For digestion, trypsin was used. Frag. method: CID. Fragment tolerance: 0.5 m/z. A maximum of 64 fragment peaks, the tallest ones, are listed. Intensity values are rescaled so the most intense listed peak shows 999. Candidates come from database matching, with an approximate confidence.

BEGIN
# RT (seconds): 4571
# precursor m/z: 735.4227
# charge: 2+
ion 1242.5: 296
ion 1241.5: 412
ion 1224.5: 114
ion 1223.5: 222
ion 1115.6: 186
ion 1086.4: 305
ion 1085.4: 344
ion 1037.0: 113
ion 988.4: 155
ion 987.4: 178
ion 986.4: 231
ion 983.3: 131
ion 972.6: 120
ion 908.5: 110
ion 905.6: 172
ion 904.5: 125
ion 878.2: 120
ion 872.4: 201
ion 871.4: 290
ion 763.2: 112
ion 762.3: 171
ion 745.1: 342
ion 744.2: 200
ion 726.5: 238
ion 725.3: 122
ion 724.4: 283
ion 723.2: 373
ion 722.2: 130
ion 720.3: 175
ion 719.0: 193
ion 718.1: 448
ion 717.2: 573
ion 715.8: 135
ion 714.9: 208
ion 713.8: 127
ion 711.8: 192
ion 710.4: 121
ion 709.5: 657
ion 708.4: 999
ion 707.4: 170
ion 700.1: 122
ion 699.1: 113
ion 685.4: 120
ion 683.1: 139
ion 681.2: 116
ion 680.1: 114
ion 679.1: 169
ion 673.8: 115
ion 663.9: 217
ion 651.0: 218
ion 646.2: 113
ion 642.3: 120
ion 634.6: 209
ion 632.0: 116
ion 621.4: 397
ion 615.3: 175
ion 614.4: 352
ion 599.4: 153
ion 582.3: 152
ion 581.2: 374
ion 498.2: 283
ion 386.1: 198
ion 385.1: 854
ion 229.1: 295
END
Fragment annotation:
229.1: y2 +PL
385.1: y3 +R
498.2: y4 +L
708.4: y6 +PL
871.4: y7 +Y
986.4: y8 +D
614.4: y10^2+ +LQ
762.3: b6
1085.4: b9 +PLL
1241.5: b10 +R
621.4: b10^2+
581.2: b5-18
744.2: b6-18
1223.5: b10-18
726.5: precursor-18^2+
386.1: y3 13C
582.3: b5-18 13C
872.4: y7 13C
987.4: y8 13C
1224.5: b10-18 13C
1242.5: b10 13C
Top hit: ELLQDYPLLRPL
How sure: 99%
Modified residues: none
Molecular formula: C69H112N16O19
Theoretical neutral mass: 1468.8290 Da
Intensity explained: 45%
Backbone bonds with an ion: 7 of 11
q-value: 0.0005